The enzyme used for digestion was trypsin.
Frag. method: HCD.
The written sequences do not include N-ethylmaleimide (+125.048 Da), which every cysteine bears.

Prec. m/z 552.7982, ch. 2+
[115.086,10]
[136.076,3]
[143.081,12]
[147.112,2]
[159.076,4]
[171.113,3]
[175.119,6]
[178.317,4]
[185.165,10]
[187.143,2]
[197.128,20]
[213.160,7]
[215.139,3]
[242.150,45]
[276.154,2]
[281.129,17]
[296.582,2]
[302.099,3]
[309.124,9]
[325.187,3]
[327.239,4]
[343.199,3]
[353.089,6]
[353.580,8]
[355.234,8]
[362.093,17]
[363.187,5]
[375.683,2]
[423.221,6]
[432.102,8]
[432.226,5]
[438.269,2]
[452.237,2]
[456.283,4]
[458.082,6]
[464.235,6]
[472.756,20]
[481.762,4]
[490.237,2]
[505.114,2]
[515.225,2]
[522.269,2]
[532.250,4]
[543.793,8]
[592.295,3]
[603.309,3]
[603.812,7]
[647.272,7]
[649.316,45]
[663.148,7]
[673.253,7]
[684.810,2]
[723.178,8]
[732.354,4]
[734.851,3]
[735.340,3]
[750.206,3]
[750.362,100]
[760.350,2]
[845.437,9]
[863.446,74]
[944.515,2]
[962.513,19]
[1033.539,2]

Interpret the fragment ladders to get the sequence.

The precursor, m/z 552.7982 with charge state 2+, has neutral mass 1103.582 Da.

y series, read from the C-terminus, beginning at water plus a proton (19.018):
y1 147.112: +128.094 = K
y2 276.154: +129.042 = E
y3 363.187: +87.033 = S
y4 464.235: +101.048 = T
y5 592.295: +128.060 = Q
y6 649.316: +57.021 = G
y7 750.362: +101.046 = T
y8 863.446: +113.084 = L/I
y9 962.513: +99.067 = V
Spacing between the final y ion and MH+: 142.08 = possibly A + A

b series read N-terminus first; origin at a proton (1.007):
b2 143.081: +142.074 = possibly A + A
b3 242.150: +99.069 = V
b4 355.234: +113.084 = L/I
b5 456.283: +101.049 = T

Partial sequence: (142.074 Da)VLTGQTSEK. Mass does not tell L from I, so L stands for either.

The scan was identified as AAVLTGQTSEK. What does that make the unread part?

142.074 Da is AA, whose residues add up to 142.074.
Peptide mass: 1103.582 Da (calculated).

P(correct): 99%
Fragment matches: 115.086 -> a2, 143.081 -> b2, 147.112 -> y1, 159.076 -> TG internal, 171.113 -> AV internal, 185.165 -> VL-CO internal, 187.143 -> LT-CO internal, 197.128 -> LT-H2O internal, 213.160 -> VL internal, 215.139 -> LT internal, 242.150 -> b3, 276.154 -> y2, 327.239 -> a4, 355.234 -> b4, 363.187 -> y3, 375.683 -> y7++, 423.221 -> y8-H2O++, 432.226 -> y8++, 438.269 -> b5-H2O, 456.283 -> b5, 464.235 -> y4, 472.756 -> y9-H2O++, 481.762 -> y9++, 543.793 -> precursor-H2O++, 592.295 -> y5, 649.316 -> y6, 732.354 -> y7-H2O, 750.362 -> y7, 845.437 -> y8-H2O, 863.446 -> y8, 962.513 -> y9